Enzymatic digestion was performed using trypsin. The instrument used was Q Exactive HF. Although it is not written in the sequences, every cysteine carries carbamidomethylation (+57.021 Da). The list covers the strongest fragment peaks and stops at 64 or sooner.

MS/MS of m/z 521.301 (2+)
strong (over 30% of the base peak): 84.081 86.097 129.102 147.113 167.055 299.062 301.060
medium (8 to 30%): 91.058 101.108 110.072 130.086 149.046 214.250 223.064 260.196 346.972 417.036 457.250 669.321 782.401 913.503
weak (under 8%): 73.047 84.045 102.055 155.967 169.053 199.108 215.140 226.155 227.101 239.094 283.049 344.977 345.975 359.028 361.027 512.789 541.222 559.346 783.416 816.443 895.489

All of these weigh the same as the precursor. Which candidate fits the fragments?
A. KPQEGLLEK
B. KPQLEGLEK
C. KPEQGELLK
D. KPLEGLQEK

Final answer: C, KPEQGELLK.

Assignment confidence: 99%
Ion assignments:
immonium E-H2O 84.05
immonium K-NH3 84.08
immonium L/I 86.10
a1 101.11
immonium E 102.06
y1-H2O 129.10
y1-NH3 130.09
y1 147.11
b2 226.16
y2 260.20
y8 2+ 457.25
prec-NH3 2+ 512.79
internal-PEQGE 541.22
y5 559.35
b6 669.32
b7 782.40
y7 816.44
b8 895.49
y8 913.50